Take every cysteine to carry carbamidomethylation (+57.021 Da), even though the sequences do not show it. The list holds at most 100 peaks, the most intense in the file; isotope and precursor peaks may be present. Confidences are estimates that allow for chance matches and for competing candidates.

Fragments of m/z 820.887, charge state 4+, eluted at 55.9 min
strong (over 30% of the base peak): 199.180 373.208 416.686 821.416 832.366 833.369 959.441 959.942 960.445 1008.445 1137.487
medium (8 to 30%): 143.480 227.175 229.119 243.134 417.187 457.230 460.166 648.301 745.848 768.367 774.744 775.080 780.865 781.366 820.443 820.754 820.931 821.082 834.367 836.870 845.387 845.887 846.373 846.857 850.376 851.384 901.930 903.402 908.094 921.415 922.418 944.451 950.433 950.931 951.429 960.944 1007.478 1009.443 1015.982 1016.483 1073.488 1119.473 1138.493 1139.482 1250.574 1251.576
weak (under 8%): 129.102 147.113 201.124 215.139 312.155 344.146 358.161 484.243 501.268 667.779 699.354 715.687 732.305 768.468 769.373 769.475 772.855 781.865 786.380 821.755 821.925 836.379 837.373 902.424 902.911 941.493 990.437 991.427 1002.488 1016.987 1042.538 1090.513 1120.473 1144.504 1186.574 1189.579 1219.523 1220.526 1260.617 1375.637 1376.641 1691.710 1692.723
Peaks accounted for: 129.102 [y1-H2O]; 147.113 [y1]; 199.180 [a2]; 201.124 [int ID-CO]; 215.139 [int LE-CO]; 227.175 [b2]; 229.119 [int ID]; 243.134 [int LE]; 344.146 [int IDD]; 358.161 [int DLE]; 373.208 [y3]; 416.686 [y6-H2O²⁺]; 417.187 [y6-H2O²⁺ 13C]; 457.230 [b4]; 484.243 [y4-NH3]; 501.268 [y4]; 699.354 [b6]; 780.865 [b14²⁺]; 781.366 [b14²⁺ 13C]; 781.865 [b14²⁺ 13C2]; 832.366 [y6-H2O]; 833.369 [y6-H2O 13C]; 834.367 [y6-H2O 13C2]; 836.379 [b15-H2O²⁺]; 836.870 [b15-NH3²⁺]; 837.373 [b15-NH3²⁺ 13C]; 845.387 [b15²⁺]; 845.887 [b15²⁺ 13C]; 850.376 [y6]; 851.384 [y6 13C]; 901.930 [b16²⁺]; 902.424 [b16²⁺ 13C]; 903.402 [y7-H2O]; 921.415 [y7]; 922.418 [y7 13C]; 941.493 [b8]; 944.451 [y16-H2O²⁺]; 950.433 [b17-H2O²⁺]; 950.931 [b17-NH3²⁺]; 951.429 [b17-NH3²⁺ 13C]; 959.441 [b17²⁺]; 959.942 [b17²⁺ 13C]; 960.445 [b17²⁺ 13C2]; 960.944 [b17²⁺ 13C3]; 990.437 [y8-H2O]; 991.427 [y8-NH3]; 1007.478 [b18-NH3²⁺]; 1008.445 [y8]; 1009.443 [y8 13C]; 1015.982 [b18²⁺]; 1016.483 [b18²⁺ 13C]; 1016.987 [b18²⁺ 13C2]; 1042.538 [b9]; 1119.473 [y9-H2O]; 1120.473 [y9-H2O 13C]; 1137.487 [y9]; 1138.493 [y9 13C]; 1189.579 [b10]; 1250.574 [y10]; 1251.576 [y10 13C]; 1260.617 [b11]; 1375.637 [b12]; 1376.641 [b12 13C]
Suggested sequence: IIDDLENKTM[Oxidation]ADNAELDIIESAW[Dioxidation]MQPEK [toss-up, 45%]; alternatively IIDDLENKTM[Oxidation]ADNAELDIIESAWM[Dioxidation]QPEK [toss-up, 40%]
The fragments leave the site open.
Protein: Chromosome condensation protein dpy-27 (dpy-27, P48996) | Protein positions: 1037-1064 | Precursor neutral mass: 3279.519 Da

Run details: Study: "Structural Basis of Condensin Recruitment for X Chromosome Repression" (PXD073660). Taxonomy: Caenorhabditis elegans. Sample conditions: treatment: BS3 cross-linking; dose: 0.5 mM BS3; extract: in-gel trypsin digest of cross-linked bands. Proteins were digested with trypsin. The instrument was Orbitrap Ascend.